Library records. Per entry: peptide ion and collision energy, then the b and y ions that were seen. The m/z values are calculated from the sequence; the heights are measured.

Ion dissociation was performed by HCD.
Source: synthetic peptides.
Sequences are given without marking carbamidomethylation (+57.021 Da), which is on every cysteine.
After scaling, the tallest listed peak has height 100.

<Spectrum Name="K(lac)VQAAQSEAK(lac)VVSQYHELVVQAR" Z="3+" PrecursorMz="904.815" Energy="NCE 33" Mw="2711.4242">
<mz>175.119 246.156 300.192 374.215 428.250 473.283 476.272 499.287 570.325 572.352 665.349 685.436 714.883 764.418 814.478 864.476 899.994 951.537 964.515 985.495 1008.031 1072.061 1107.579 1114.600 1143.098 1207.127 1242.659 1329.691 1428.759 1527.828 1727.944 1798.981</mz>
<i>57.3 11.4 84.9 27.3 66.4 37.2 12.0 27.7 14.0 25.5 19.9 32.0 20.2 15.1 34.6 16.2 23.3 53.5 16.4 11.4 40.8 17.8 34.5 49.6 17.5 18.3 25.4 100.0 89.7 49.2 14.9 7.2</i>
<assignment>"y1" "y2" "b2" "y3" "b3" "y4" "y8^2" "b4" "b5" "y5" "y11^2" "y6" "y12^2" "y13^2" "y7" "y14^2" "y15^2" "y8" "y16^2" "b9" "y17^2" "y18^2" "y19^2" "y9" "y20^2" "y21^2" "y10" "y11" "y12" "y13" "y14" "y15"</assignment>
</Spectrum>

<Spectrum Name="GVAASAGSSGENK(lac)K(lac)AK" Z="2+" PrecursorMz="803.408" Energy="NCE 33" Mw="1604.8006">
<mz>147.113 157.097 218.150 228.134 299.171 386.203 418.266 457.241 503.264 514.262 546.780 575.291 610.810 618.382 654.326 732.425 861.468 918.489 1005.521 1092.553 1149.575 1220.612 1307.644 1378.681 1388.665 1449.718</mz>
<i>7.9 30.2 12.9 72.7 13.4 11.3 26.4 3.7 1.4 2.0 1.6 2.3 2.2 12.8 2.0 19.3 7.2 34.6 39.6 35.7 100.0 41.8 48.7 10.1 1.5 5.6</i>
<assignment>"y1" "b2" "y2" "b3" "b4" "b5" "y3" "b6" "y8^2" "b7" "y9^2" "y10^2" "y11^2" "y4" "y12^2" "y5" "y6" "y7" "y8" "y9" "y10" "y11" "y12" "y13" "b14" "y14"</assignment>
</Spectrum>

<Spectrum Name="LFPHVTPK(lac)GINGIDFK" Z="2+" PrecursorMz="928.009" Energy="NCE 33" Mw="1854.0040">
<mz>147.113 261.160 294.181 409.208 495.271 579.314 580.819 594.340 693.357 695.388 749.407 797.933 806.441 863.462 992.556 1049.578 1063.578 1160.631 1162.662 1261.679 1333.726 1360.747 1497.806 1594.859</mz>
<i>28.7 24.0 61.9 31.2 17.4 13.6 5.9 22.2 24.1 15.9 20.1 39.9 7.3 28.1 5.3 5.9 6.1 100.0 23.0 75.2 4.5 35.2 9.1 10.3</i>
<assignment>"y1" "b2" "y2" "y3" "b4" "y5" "y10^2" "b5" "y6" "b6" "y13^2" "y14^2" "y7" "y8" "b8" "b9" "y9" "y10" "b10" "y11" "b12" "y12" "y13" "y14"</assignment>
</Spectrum>

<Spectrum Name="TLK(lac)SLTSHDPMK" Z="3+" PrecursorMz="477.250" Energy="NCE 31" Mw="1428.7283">
<mz>147.113 208.131 215.139 278.153 314.150 357.666 358.713 375.206 408.189 415.255 464.731 490.233 502.287 508.247 528.272 576.798 608.306 615.371 627.292 664.848 714.324 716.419 815.372 928.456 940.510 1015.488 1055.537 1152.589 1215.604</mz>
<i>58.3 0.5 39.6 13.2 11.0 2.8 0.4 100.0 9.5 12.1 8.6 12.8 6.2 22.7 8.4 0.5 61.9 2.0 11.9 4.3 14.7 1.8 24.3 14.7 0.5 17.9 1.6 1.0 0.7</i>
<assignment>"y1" "b3^2" "b2" "y2" "y5^2" "y6^2" "b6^2" "y3" "y7^2" "b3" "y8^2" "y4" "b4" "y9^2" "b9^2" "b10^2" "y10^2" "b5" "y5" "y11^2" "y6" "b6" "y7" "y8" "b8" "y9" "b9" "b10" "y10"</assignment>
</Spectrum>

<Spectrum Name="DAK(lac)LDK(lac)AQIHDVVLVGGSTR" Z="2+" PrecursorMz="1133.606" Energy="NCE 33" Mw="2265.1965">
<mz>175.119 187.071 276.167 387.187 420.220 477.242 500.271 576.310 615.298 689.394 788.462</mz>
<i>20.4 3.5 3.5 100.0 11.6 90.8 15.6 37.0 9.8 62.4 43.4</i>
<assignment>"y1" "b2" "y2" "b3" "y4" "y5" "b4" "y6" "b5" "y7" "y8"</assignment>
</Spectrum>

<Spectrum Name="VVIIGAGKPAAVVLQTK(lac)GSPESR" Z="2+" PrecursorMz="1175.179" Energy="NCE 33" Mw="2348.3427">
<mz>175.119 199.144 262.151 312.228 425.312 482.334 488.246 553.371 632.300 933.464 963.026 1019.568 1061.522 1076.110 1273.675 1372.743 1443.780 1611.870 1796.986 1925.045</mz>
<i>5.5 28.9 7.3 29.6 4.6 4.4 9.1 3.9 4.8 10.7 5.9 8.4 11.5 3.9 10.5 8.7 5.4 100.0 8.1 12.5</i>
<assignment>"y1" "b2" "y2" "b3" "b4" "b5" "y4" "b6" "y6" "y8" "y19^2" "y20^2" "y9" "y21^2" "y11" "y12" "y13" "y15" "y17" "y19"</assignment>
</Spectrum>

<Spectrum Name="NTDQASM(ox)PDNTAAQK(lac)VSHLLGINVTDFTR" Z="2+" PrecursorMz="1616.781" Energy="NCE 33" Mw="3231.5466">
<mz>175.119 216.098 276.167 331.125 423.235 459.183 530.221 538.262 617.253 639.310 738.378 764.288 852.421 965.505 986.037 1021.555 1022.527 1129.100 1135.611 1235.140 1248.695 1308.658 1352.174 1385.754 1387.693 1472.786 1559.759 1571.854 1771.970 1900.029 1971.066</mz>
<i>20.2 12.6 8.0 5.9 83.3 12.1 20.2 17.5 8.0 31.3 21.0 9.9 84.2 19.4 2.6 2.6 100.0 15.4 76.0 36.1 52.2 5.1 3.9 29.2 2.5 68.5 3.3 26.5 15.6 6.8 11.6</i>
<assignment>"y1" "b2" "y2" "b3" "y3" "b4" "b5" "y4" "b6" "y5" "y6" "b7" "y7" "y8" "y17^2" "y18^2" "y9" "y20^2" "y10" "y22^2" "y11" "y23^2" "y24^2" "y12" "y25^2" "y13" "y28^2" "y14" "y15" "y16" "y17"</assignment>
</Spectrum>

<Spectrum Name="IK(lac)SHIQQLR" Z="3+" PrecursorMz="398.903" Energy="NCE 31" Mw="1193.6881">
<mz>144.605 175.119 201.123 269.653 272.664 288.203 314.207 329.206 390.224 397.735 401.239 416.262 441.251 538.298 541.309 544.320 651.382 657.404 779.441 794.463 881.495 907.500</mz>
<i>0.4 30.3 2.7 2.6 1.1 9.3 5.1 1.8 8.5 21.1 2.3 19.5 43.7 20.0 100.0 39.1 3.5 26.5 0.1 12.0 5.1 1.2</i>
<assignment>"y2^2" "y1" "b3^2" "b4^2" "y4^2" "y2" "b2" "y5^2" "b6^2" "y6^2" "b3" "y3" "y7^2" "b4" "y8^2" "y4" "b5" "y5" "b6" "y6" "y7" "b7"</assignment>
</Spectrum>

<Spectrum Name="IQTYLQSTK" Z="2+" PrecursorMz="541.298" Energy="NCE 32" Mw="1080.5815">
<mz>147.113 242.150 248.160 335.193 343.198 463.251 506.261 576.335 739.398 834.436 840.446 968.505</mz>
<i>74.6 48.1 13.0 31.0 18.7 22.7 7.5 28.6 24.1 4.6 100.0 7.6</i>
<assignment>"y1" "b2" "y2" "y3" "b3" "y4" "b4" "y5" "y6" "b7" "y7" "y8"</assignment>
</Spectrum>

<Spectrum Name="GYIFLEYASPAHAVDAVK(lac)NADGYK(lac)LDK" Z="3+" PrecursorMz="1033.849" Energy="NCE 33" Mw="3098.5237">
<mz>147.113 221.092 262.140 334.176 375.224 481.245 575.340 795.425 910.452 981.489 1028.521 1095.532 1095.547 1189.087 1295.648 1310.151 1383.685 1394.716 1465.753 1580.780 1679.849</mz>
<i>47.9 50.5 36.5 76.3 44.4 27.4 46.6 85.7 35.4 49.5 39.9 100.0 100.0 46.8 61.2 42.6 32.1 23.2 24.7 31.1 26.5</i>
<assignment>"y1" "b2" "y2" "b3" "y3" "b4" "y4" "y6" "y7" "y8" "y18^2" "y9" "b20^2" "y21^2" "y10" "y23^2" "y24^2" "y11" "y12" "y13" "y14"</assignment>
</Spectrum>